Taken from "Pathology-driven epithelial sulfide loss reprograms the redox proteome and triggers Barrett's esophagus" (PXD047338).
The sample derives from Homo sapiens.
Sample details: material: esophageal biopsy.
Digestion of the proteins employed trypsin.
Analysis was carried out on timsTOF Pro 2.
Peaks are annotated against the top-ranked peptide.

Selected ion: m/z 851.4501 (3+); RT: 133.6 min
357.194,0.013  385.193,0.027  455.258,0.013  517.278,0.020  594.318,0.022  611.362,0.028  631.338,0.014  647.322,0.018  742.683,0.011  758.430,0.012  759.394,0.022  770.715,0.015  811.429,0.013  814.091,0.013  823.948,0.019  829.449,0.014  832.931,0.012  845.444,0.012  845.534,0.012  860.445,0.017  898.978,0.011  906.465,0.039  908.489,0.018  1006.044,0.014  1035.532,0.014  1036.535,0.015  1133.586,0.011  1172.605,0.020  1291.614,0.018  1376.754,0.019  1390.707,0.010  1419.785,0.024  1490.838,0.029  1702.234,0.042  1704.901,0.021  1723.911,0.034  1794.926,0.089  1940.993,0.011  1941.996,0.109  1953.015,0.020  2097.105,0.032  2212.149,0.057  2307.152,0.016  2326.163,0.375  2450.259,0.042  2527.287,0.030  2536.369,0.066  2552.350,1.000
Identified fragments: {"2552.350": "parent", "2326.163": "y19", "1941.996": "y16", "1794.926": "y15", "2212.149": "y18", "906.465": "y7", "1723.911": "y14", "611.362": "b5", "1419.785": "b12", "594.318": "b5-17", "759.394": "y6", "517.278": "y4", "823.948": "b14(2+)", "829.449": "b7", "631.338": "y10(2+)", "455.258": "b4", "758.430": "b6", "845.444": "parent-18(3+)", "1133.586": "y9"}
Rank 1: LLNNK(+27.99)FASFIDKVQFLEQQNK
Assignment confidence: 65%
Could also be: (+27.99)-LLNNKFASFIDKVQFLEQQNK - 20%
Same sequence; the site is what is uncertain.
Protein match: Keratin, type II cytoskeletal 4 (KRT4, P19013)
Protein positions: 143-163
Taxon: Homo sapiens
Precursor neutral mass: 2551.328 Da